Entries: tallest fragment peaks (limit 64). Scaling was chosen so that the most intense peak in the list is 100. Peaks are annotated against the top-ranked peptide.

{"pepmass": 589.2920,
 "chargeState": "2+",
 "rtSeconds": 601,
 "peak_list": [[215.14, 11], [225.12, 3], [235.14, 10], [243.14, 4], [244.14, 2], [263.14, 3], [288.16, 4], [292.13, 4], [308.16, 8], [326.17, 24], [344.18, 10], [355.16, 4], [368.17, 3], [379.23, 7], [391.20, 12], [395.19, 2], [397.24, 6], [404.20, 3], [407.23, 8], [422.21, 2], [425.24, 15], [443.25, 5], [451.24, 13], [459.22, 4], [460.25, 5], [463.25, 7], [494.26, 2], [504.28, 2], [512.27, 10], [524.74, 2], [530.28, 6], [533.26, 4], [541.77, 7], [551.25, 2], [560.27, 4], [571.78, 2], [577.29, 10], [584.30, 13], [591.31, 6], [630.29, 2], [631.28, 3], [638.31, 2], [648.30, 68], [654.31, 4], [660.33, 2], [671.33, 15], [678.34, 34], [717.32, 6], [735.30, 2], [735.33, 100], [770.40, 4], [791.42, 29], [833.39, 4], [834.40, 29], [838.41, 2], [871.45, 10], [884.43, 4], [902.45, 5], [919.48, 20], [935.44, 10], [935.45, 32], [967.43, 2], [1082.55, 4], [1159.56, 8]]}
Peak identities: 422.21 y3 +QM(+15.99)K; 551.25 y4 +E; 648.30 y5 +P; 735.33 y6 +S; 368.17 y6^2+; 834.40 y7 +V; 935.45 y8 +T; 243.14 b2 +EI; 344.18 b3 +T; 443.25 b4 +V; 530.28 b5 +S; 884.43 b8 +PEQ; 584.30 y5-CH4SO; 630.29 y5-H2O; 631.28 y5-NH3; 671.33 y6-CH4SO; 717.32 y6-H2O; 770.40 y7-CH4SO; 871.45 y8-CH4SO; 459.22 y8-H2O^2+; 225.12 b2-H2O; 326.17 b3-H2O; 425.24 b4-H2O; 512.27 b5-H2O; 215.14 a2; 288.16 internal TVS; 355.16 internal PEQ
Matches:
- EITVSPEQM(+15.99)K 99%
Intensity explained: 61%; Bond coverage: 7 of 9; Source protein: Peptidyl-prolyl cis-trans isomerase (Amuc_1282, B2URM2); Residues: 40-49; Neutral mass: 1176.569 Da

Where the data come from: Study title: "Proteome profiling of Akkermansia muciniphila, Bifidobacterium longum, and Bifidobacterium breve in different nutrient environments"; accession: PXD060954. Origin (species): Akkermansia muciniphila ATCC BAA-835. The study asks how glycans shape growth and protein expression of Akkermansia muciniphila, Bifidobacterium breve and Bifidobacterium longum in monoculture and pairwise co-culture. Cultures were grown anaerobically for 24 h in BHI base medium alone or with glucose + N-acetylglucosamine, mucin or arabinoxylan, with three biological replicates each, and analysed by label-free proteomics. The sample: strain: ATCC BAA-835; treatment: monoculture; medium: BHI base medium; material: cell pellet; time: 24 h. Proteins were proteolysed with trypsin. The data come from timsTOF Pro.